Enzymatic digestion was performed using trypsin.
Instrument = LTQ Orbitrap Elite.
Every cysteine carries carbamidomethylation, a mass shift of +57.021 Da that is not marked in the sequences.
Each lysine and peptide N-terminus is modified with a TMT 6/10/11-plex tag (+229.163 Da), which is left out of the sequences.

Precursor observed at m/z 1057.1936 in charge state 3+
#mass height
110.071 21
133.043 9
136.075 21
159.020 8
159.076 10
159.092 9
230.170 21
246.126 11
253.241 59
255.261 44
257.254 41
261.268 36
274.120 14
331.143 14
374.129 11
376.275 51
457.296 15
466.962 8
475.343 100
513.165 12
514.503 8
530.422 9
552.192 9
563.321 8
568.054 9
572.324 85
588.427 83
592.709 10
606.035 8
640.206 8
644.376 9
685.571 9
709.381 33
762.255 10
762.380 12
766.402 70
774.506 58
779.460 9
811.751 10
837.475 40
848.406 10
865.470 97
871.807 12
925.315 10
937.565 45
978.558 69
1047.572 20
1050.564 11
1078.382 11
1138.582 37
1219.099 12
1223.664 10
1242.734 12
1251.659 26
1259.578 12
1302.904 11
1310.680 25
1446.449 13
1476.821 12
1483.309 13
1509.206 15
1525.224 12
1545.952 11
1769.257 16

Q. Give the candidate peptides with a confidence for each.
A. NLDHGVLCIGYGTDDSGNDYWLVK (prob. 99%)

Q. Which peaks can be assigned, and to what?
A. 110.07: imm H; 133.04: imm C(cam); 136.08: imm Y; 159.08: int GT; 159.09: imm W; 230.17: tag ion; 246.13: int LC-CO; 274.12: int LC; 331.14: int CIG; 374.13: int DSGN; 376.28: y_1; 457.30: b_2; 475.34: y_2; 572.32: b_3; 588.43: y_3; 709.38: b_4; 766.40: b_5; 774.51: y_4; 837.48: a_6; 865.47: b_6; 937.57: y_5; 978.56: b_7; 1138.58: b_8; 1223.66: y_8; 1251.66: b_9; 1310.68: y_9

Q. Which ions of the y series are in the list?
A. y1, y2, y3, y4, y5, y8 and y9.

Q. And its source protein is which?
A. Cathepsin L (MGAL_10B048562, A0A8B6ERX1), residues 308 to 331.

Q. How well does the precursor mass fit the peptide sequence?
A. m/z (calc) = 1057.1937; error = -0.1 ppm.